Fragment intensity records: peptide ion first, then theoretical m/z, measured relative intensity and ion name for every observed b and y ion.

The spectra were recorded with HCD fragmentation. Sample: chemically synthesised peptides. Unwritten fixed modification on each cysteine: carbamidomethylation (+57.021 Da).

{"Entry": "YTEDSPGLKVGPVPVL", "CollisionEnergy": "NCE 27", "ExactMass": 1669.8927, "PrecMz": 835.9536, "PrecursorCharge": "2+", "mz": [1406.789,1343.684,1277.746,1244.616,1162.719,1147.563,1090.542,1075.687,991.473,978.635,921.613,863.378,808.529,770.406,750.294,720.872,693.273,680.434,672.346,622.812,596.220,581.366,538.347,524.344,509.188,394.161,328.223,265.118,231.170], "intensity": [0.050,0.440,0.070,0.010,0.090,0.040,0.080,0.440,0.030,0.040,0.020,0.080,0.090,0.040,0.010,0.060,0.010,0.030,0.040,0.010,0.130,0.040,0.020,0.020,0.070,0.030,1.000,0.140,0.050], "label": ["y14+","b13+","y13+","b12+","y12+","b11+","b10+","y11+","b9+","y10+","y9+","b8+","y8+","b15++","b7+","b14++","b6+","y7+","b13++","b12++","b5+","y6+","y11++","y5+","b4+","b3+","y3+","b2+","y2+"]}

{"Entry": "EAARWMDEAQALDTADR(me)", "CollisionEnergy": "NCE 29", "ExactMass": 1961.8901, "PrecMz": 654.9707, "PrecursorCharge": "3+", "mz": [1259.547,1188.510,1060.452,989.415,974.490,903.453,881.912,860.372,775.394,745.345,704.357,630.277,614.305,594.759,591.273,530.729,495.211,476.246,428.225,375.199,352.682,304.162,201.087,189.135], "intensity": [0.150,0.110,0.380,0.350,0.040,0.220,0.020,0.200,0.730,0.110,0.810,0.160,0.020,0.200,1.000,0.120,0.140,0.400,0.030,0.130,0.020,0.040,0.060,0.140], "label": ["b11+","b10+","b9+","b8+","y9+","y8+","y15++","b7+","y7+","b6+","y6+","b11++","b5+","b10++","y5+","b9++","b8++","y4+","b4+","y3+","y6++","y2+","b2+","y1+"]}

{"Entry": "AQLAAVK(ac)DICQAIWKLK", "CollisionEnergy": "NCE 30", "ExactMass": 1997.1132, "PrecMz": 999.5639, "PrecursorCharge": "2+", "mz": [1614.904,1543.866,1444.798,1274.693,1159.666,1046.582,900.016,843.474,807.955,772.437,687.455,574.371,554.330,455.261,388.292,384.224,313.187,260.197,200.103,147.113], "intensity": [0.300,0.340,0.750,0.760,0.240,0.380,0.230,0.320,0.210,0.300,0.130,0.490,0.250,0.480,0.240,0.400,0.830,0.150,1.000,0.070], "label": ["y13+","y12+","y11+","y10+","y9+","y8+","y15++","y14++","y13++","y12++","y5+","y4+","b6+","b5+","y3+","b4+","b3+","y2+","b2+","y1+"]}